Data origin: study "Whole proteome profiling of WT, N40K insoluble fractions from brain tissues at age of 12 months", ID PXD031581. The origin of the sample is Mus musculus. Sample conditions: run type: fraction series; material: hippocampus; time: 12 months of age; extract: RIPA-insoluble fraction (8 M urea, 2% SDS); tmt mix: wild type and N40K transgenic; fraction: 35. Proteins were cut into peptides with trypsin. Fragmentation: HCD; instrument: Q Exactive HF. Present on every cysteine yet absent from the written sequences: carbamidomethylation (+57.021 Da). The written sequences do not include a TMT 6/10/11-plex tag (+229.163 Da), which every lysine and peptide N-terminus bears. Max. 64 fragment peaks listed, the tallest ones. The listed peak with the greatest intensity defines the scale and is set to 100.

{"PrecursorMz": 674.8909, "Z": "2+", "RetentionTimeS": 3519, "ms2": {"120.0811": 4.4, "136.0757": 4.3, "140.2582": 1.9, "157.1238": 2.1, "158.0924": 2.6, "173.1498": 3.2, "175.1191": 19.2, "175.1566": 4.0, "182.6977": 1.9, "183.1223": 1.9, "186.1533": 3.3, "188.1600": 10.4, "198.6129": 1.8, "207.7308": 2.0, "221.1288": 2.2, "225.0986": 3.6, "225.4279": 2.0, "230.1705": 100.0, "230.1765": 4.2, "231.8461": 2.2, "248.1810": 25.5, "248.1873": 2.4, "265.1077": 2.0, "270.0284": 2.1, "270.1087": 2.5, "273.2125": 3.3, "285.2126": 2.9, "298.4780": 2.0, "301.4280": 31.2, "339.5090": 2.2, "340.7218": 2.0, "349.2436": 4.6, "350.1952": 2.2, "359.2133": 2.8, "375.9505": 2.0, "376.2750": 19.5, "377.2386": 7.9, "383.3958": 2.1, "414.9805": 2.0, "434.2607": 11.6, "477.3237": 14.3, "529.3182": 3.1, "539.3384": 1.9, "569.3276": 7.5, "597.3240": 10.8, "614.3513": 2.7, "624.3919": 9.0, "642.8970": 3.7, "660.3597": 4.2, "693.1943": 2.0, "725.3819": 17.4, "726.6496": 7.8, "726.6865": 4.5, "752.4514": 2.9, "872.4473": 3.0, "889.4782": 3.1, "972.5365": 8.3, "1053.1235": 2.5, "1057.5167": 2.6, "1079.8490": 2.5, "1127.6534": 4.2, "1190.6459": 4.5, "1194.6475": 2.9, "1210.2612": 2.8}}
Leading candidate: FGYQFTK (99%)
Modifications: only the fixed ones | Precursor error: +5.9 ppm | Cleavages seen: 6 of 6 | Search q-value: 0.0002 | Source protein: Tropomodulin-2 (Tmod2, Q9JKK7) | Location: 317-323 | Observed mass: 1347.767 Da
Annotated peaks: 230.1705 cleaved tag | 376.2750 y1 | 725.3819 b4 | 477.3237 y2 | 434.2607 b2 | 597.3240 b3 | 624.3919 y3 | 972.5365 y6 | 377.2386 b1 | 569.3276 a3 | 349.2436 a1 | 120.0811 Imm-F | 136.0757 Imm-Y | 872.4473 b5 | 752.4514 y4